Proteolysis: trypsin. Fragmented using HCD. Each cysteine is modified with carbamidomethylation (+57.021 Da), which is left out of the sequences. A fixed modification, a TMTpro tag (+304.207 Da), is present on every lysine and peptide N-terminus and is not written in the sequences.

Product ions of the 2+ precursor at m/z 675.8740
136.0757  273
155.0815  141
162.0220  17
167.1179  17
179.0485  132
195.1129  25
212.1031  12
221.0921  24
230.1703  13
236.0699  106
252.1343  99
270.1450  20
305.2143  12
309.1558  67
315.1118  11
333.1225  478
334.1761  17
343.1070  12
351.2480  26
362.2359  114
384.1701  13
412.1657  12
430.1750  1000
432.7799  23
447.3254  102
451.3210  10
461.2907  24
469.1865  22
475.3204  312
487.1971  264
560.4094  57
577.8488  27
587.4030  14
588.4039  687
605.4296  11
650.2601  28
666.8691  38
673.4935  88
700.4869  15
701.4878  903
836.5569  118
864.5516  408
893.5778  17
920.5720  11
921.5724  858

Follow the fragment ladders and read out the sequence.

Precursor at m/z 675.8740 and 2+, hence neutral mass 1349.733 Da.

y ions read from the C-terminal end; the starting point is water plus a proton (19.018):
y1 179.0485: +160.0307 = C(+57.02)
y2 236.0699: +57.0214 = G
y3 333.1225: +97.0526 = P
y4 430.1750: +97.0525 = P
y5 487.1971: +57.0221 = G
y6 650.2601: +163.0630 = Y
Subtracting the last y ion from MH+: 700.48 = an unresolved gap

b ions read from the N-terminal end; the starting point is a proton (1.007):
b1 362.2359: +361.2286 = G with the terminal +304.21
b2 475.3204: +113.0845 = L/I
b3 588.4039: +113.0835 = L/I
b4 701.4878: +113.0839 = L/I
b5 864.5516: +163.0638 = Y
b6 921.5724: +57.0208 = G

The spectrum matches GILLYGPPGC, whose calculated mass is 1349.734 Da. Note that the steps do not separate L from I.

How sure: highly likely
Not ruled out: GLLLYGPPGC [less likely]
Peak annotations, taking the likeliest candidate:
136.0757 Imm-Y
155.0815 int(GP)
167.1179 int(PP-CO)
179.0485 y1
195.1129 int(PP)
221.0921 int(YG)
236.0699 y2
252.1343 int(GPP)
305.2143 whole tag
309.1558 int(GPPG)
315.1118 y3-H2O
333.1225 y3
334.1761 int(LYG)
362.2359 b1
412.1657 y4-H2O
430.1750 y4
447.3254 a2
475.3204 b2
487.1971 y5
560.4094 a3
588.4039 b3
650.2601 y6
666.8691 precursor-H2O 2+
673.4935 a4
701.4878 b4
836.5569 a5
864.5516 b5
893.5778 a6
921.5724 b6